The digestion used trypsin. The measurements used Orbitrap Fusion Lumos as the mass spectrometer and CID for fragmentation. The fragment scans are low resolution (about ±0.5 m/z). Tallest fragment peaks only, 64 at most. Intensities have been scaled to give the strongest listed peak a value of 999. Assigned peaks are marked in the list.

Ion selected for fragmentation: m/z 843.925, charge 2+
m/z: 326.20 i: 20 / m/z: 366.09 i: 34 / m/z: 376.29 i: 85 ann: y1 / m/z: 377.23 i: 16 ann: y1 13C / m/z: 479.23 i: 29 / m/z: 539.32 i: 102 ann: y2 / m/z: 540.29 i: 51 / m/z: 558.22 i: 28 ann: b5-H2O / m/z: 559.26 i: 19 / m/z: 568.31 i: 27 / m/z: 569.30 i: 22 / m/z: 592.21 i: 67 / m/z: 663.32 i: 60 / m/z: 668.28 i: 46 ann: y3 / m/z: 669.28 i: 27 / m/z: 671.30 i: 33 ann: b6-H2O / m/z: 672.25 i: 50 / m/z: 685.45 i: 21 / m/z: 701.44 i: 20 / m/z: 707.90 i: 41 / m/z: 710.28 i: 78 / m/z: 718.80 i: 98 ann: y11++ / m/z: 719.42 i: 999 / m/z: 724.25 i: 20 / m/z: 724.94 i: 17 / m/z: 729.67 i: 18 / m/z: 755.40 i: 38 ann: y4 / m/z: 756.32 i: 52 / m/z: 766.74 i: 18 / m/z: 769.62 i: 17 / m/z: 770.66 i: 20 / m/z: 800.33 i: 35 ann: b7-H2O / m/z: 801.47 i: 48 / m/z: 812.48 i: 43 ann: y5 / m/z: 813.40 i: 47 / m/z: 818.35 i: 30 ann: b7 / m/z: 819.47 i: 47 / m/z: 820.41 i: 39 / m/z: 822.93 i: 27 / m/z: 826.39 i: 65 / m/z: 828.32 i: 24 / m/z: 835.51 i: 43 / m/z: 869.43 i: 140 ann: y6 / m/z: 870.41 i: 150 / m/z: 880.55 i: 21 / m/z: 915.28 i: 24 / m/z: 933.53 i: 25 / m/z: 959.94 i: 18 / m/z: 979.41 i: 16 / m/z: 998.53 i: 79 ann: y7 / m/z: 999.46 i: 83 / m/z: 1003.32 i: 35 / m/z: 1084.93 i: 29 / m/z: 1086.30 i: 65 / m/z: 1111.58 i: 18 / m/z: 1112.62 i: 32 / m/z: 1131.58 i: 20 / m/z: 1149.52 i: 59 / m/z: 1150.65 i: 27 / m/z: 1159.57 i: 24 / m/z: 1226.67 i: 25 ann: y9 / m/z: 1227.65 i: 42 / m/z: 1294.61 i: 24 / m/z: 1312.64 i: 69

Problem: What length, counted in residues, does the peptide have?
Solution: Length: 13 residues.

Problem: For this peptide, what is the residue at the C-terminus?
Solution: K, that is, lysine.

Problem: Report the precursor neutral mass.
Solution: 1685.835 Da, calculated as (m/z − 1.00728) × 2.

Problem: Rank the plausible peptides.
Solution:
- SYPLDLEGGSEYK(tmt)	99%

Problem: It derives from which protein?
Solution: tRNA (cytidine(32)/guanosine(34)-2'-O)-methyltransferase (FTSJ1, Q9UET6), residues 249 to 261.

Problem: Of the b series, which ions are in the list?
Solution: b7.

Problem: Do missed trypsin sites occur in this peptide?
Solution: There are none.